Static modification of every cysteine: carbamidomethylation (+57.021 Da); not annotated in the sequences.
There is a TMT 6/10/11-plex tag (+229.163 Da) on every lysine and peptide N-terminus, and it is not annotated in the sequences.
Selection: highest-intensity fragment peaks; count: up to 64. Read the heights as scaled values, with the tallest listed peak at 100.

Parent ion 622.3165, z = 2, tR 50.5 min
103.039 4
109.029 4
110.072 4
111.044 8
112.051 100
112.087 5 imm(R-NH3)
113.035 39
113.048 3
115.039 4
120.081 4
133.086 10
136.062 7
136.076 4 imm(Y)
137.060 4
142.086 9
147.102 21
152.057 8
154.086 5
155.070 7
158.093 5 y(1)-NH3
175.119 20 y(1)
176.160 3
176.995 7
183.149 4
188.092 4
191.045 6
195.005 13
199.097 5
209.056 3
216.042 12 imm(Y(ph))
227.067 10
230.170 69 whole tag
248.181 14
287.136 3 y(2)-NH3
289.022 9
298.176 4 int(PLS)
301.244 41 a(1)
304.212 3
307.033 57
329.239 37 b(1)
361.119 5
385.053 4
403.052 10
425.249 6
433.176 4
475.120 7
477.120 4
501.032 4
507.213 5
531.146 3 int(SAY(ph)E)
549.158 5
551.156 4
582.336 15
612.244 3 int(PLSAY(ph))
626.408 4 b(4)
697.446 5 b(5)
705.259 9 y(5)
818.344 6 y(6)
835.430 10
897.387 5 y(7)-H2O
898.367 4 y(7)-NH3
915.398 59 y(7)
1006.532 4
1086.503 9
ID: VPLSAY(ph)ER
Estimated confidence: highly likely
Not ruled out: none found
Modifications: phosphorylation on Y6
Calculated mass: 1242.6212 Da
Error: -2.2 ppm
Intensity explained: 39%
Cleavages seen: 6 of 7
Residues the ladder does not order: Y6-E7

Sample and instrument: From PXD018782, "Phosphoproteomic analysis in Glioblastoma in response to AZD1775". Sample organism: Homo sapiens. Urea lysis, DTT/iodoacetamide, trypsin digestion, C18 desalting, TMT6/TMT10 (or TMT5) labelling; phosphotyrosine immunoprecipitation plus Fe-NTA spin column enrichment (supernatant kept); nanoLC on Agilent 1200 with Q Exactive/HF data-dependent acquisition. Sample details: strain: patient-derived xenograft line GBM22; material: glioblastoma xenograft tumour tissue; health: glioblastoma; method: TMT6plex labelling. The digestion used trypsin. Fragmentation by HCD.